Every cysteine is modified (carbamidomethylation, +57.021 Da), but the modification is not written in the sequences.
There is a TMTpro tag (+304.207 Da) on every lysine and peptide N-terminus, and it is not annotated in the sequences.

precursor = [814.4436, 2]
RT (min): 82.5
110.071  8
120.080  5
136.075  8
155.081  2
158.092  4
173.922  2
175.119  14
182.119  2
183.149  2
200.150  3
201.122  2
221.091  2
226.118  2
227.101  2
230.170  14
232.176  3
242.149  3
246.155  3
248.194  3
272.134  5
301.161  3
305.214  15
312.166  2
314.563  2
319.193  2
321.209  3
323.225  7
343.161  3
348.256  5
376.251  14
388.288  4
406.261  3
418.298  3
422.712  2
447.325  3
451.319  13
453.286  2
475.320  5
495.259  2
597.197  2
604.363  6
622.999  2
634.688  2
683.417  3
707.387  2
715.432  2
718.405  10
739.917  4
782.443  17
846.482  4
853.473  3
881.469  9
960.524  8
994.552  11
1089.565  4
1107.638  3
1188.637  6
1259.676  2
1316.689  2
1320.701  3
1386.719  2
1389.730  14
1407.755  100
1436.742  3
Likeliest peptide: AVENYLIQM(ox)AR
Match confidence: 99%
Runners-up: none in contention
Modified residues: oxidation on M9
Formula: C65[13C]7H119N17[15N]2O21S
Precursor error: +0.1 ppm
Share of listed intensity explained: 39%
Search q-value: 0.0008
Protein match: Programmed cell death protein 5 (Pdcd5, P56812)
Position in protein: 69-79
Observed mass: 1626.873 Da
Order not fixed by the main ion series: Q8-M9
Labelled peaks: 136.075 -> Imm-Y | 158.092 -> y1-NH3 | 175.119 -> y1 | 246.155 -> y2 | 305.214 -> cleaved tag | 343.161 -> int. VEN | 348.256 -> a1 | 376.251 -> b1 | 447.325 -> a2 | 475.320 -> b2 | 604.363 -> b3 | 683.417 -> y6-CH4SO | 718.405 -> b4 | 782.443 -> p-CH4SO++ | 846.482 -> y7-CH4SO | 853.473 -> a5 | 881.469 -> b5 | 960.524 -> y8-CH4SO | 994.552 -> b6 | 1089.565 -> y9-CH4SO | 1107.638 -> b7 | 1188.637 -> y10-CH4SO | 1436.742 -> b10-NH3

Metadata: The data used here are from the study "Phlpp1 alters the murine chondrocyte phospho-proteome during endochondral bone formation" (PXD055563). The sample was obtained from Mus musculus. The sample: material: chondrocytes; extract: total protein (unenriched); fraction: 05. The peptides come from proteins digested with trypsin. Spectra were acquired on Orbitrap Fusion Lumos.